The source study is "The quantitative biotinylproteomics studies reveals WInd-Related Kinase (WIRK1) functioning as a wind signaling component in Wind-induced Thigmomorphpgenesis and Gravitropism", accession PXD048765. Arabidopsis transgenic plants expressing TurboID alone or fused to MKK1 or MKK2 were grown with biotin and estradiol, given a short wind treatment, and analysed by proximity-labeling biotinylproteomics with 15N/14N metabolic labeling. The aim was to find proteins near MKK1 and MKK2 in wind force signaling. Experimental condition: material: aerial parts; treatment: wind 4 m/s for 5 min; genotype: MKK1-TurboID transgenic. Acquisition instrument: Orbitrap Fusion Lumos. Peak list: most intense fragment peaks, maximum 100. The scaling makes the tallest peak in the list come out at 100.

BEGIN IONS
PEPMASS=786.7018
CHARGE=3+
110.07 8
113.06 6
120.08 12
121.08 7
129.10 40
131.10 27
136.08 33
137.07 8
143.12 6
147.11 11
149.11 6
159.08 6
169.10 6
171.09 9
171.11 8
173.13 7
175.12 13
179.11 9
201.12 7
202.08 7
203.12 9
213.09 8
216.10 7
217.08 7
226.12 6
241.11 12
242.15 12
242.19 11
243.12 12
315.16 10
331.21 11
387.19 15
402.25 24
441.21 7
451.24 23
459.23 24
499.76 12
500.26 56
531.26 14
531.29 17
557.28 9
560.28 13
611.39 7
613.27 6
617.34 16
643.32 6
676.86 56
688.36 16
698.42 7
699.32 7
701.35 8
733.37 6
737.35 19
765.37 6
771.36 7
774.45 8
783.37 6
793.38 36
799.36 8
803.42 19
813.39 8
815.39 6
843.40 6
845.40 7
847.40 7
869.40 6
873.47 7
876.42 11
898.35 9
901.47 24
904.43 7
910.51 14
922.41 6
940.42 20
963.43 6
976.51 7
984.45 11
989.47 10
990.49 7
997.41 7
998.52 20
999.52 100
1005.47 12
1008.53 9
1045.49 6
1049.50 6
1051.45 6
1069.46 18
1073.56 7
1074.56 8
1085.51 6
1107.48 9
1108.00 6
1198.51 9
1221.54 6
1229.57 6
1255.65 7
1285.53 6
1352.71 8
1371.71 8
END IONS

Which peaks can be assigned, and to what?
793.38 = y7, 136.08 = imm. Y, 402.25 = y4, 940.42 = y8, 1069.46 = y9, 531.29 = y5, 910.51 = b8, 175.12 = y1, 1005.47 = y9-CH4SO, 120.08 = imm. F, 876.42 = y8-CH4SO, 331.21 = y3, 242.19 = b2, 1198.51 = y10, 1074.56 = b9 iso1, 611.39 = b5, 1073.56 = b9, 698.42 = b6, 441.21 = int QQSP, 765.37 = prec-CH4SO+++, 1051.45 = y9-H2O, 1285.53 = y11, 922.41 = y8-H2O, 783.37 = b13++, 1221.54 = y11-CH4SO

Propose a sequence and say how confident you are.
LKIQQSPDYSEEM[Oxidation]DFEAGVR
Conf.: 99%